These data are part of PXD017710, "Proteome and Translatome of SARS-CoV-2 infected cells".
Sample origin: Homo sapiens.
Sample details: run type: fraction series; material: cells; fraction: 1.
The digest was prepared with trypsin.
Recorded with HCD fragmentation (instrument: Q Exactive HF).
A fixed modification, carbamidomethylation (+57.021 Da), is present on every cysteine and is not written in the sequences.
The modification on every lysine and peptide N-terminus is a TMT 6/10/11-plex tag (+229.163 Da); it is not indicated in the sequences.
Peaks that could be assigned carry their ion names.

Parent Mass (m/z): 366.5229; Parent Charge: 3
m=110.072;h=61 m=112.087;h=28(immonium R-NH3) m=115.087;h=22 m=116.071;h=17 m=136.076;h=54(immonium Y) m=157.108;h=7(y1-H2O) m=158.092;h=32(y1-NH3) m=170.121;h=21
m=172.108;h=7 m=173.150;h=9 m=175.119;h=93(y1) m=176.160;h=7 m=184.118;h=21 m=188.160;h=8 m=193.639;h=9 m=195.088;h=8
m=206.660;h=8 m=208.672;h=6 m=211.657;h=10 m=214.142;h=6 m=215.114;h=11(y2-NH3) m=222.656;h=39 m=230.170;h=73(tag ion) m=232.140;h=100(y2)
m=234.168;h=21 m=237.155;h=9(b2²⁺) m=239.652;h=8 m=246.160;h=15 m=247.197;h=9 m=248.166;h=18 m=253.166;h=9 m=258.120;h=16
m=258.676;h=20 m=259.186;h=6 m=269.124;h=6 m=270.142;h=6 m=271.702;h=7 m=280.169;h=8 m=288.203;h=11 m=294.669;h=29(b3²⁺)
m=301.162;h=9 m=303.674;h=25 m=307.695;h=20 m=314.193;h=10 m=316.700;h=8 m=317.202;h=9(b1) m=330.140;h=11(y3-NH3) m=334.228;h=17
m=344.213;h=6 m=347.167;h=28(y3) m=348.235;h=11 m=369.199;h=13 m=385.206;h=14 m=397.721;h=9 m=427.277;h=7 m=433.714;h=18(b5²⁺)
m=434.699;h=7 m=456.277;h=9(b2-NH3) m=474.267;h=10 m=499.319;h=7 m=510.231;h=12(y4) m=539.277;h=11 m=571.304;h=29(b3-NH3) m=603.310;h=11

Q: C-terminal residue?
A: R, arginine.

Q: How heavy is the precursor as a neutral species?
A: By the relation M = (m/z − 1.00728) × 3, M is 1096.547 Da.

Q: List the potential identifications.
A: SRDYN(deam)GR 99%

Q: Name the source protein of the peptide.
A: RNA-binding protein 3 (RBM3, P98179), residues 132 to 138.

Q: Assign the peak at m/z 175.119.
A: The ion observed at m/z 175.119 is y1. It represents the last residue (R), charge 1+.

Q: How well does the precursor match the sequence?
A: The deviation from the calculated m/z of 366.5228 is +0.4 ppm.

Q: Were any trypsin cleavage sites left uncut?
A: 1 skipped, after R2.